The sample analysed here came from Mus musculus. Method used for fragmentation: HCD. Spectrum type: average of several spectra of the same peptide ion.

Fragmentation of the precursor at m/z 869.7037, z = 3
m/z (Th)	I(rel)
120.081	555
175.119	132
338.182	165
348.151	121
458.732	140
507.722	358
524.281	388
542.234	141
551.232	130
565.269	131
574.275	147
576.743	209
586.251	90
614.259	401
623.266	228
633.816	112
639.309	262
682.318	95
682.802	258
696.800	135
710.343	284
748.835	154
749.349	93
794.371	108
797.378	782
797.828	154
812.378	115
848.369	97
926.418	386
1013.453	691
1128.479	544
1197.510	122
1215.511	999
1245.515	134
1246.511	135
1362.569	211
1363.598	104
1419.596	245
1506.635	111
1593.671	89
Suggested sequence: [iTRAQ4plex]-RSS[Phospho]ASVSDSSGFSDSESADSVYR
Probability correct: 0.40
Next best: [iTRAQ4plex]-RS[Phospho]SASVSDSSGFSDSESADSVYR [0.30]; [iTRAQ4plex]-RSSAS[Phospho]VSDSSGFSDSESADSVYR [0.20]
Source protein: Regulator of cell cycle RGCC (Rgcc, Q9DBX1)
Position in protein: 63-85
Species: Mus musculus
Fragment ions (top candidate): 120.08: imm(F); 175.12: y1; 338.18: y2; 348.15: b5-H2O++; 458.73: b8-H3PO4++; 507.72: b8++; 524.28: y4; 542.23: b9-H2O++; 551.23: b9++; 574.28: b11-H3PO4++; 614.26: b11-H2O++; 623.27: b11++; 639.31: y5; 696.80: b12++; 710.34: y6; 748.84: b14-H3PO4++; 749.35: b14-H3PO4++ isotope; 794.37: b6-H2O; 797.38: y7; 797.83: b14++; 812.38: b6; 926.42: y8; 1013.45: y9; 1128.48: y10; 1197.51: y11-H2O; 1215.51: y11; 1245.52: b11; 1246.51: b11 isotope; 1362.57: y12; 1419.60: y13; 1506.64: y14; 1593.67: y15